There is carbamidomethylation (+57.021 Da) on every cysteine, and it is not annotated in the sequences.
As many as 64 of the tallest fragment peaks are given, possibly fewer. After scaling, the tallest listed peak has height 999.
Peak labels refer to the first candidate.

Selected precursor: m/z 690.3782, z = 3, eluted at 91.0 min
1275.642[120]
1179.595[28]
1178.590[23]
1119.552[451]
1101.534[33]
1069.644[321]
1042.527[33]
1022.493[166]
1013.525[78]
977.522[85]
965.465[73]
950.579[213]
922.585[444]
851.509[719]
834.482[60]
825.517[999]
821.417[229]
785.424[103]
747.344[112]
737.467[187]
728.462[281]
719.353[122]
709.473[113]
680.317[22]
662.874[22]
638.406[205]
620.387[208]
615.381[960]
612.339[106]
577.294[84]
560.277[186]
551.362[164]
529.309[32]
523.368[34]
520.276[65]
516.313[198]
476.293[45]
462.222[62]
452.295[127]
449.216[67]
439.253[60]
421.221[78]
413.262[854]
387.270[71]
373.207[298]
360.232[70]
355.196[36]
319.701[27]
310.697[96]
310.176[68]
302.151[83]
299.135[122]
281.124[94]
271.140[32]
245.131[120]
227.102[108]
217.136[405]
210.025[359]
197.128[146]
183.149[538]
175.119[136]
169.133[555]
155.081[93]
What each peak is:
m/z 373.207: y3
m/z 520.276: y4
m/z 577.294: y5
m/z 821.417: y7
m/z 965.465: y9
m/z 1022.493: y10
m/z 1119.552: y11
m/z 560.277: y11^2
m/z 452.295: b4
m/z 551.362: b5
m/z 638.406: b6
m/z 319.701: b6^2
m/z 737.467: b7
m/z 851.509: b8
m/z 950.579: b9
m/z 355.196: y3-18
m/z 1101.534: y11-18
m/z 620.387: b6-18
m/z 310.697: b6-18^2
m/z 360.232: b7-18^2
m/z 834.482: b8-17
m/z 523.368: a5
m/z 709.473: a7
m/z 922.585: a9
m/z 299.135: internal PGGS
m/z 302.151: internal PFG
m/z 449.216: internal PFGF
Peptide candidates: {"RVPVVSVNVPGGSPFGFPEK": "99%"}
PTMs: none | Monoisotopic mass: 2068.1106 Da | Error: +1.1 ppm | Backbone bonds with an ion: 12 of 19 | Precursor neutral mass: 2068.113 Da | Residues the ladder does not order: R1-V4, G12-S13, P14-F15, P18-K20

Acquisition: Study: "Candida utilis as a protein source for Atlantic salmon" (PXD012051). Species of origin: Salmo salar. Conditions of this sample: material: blood plasma. Protease: trypsin. Note that the instrument was Q Exactive.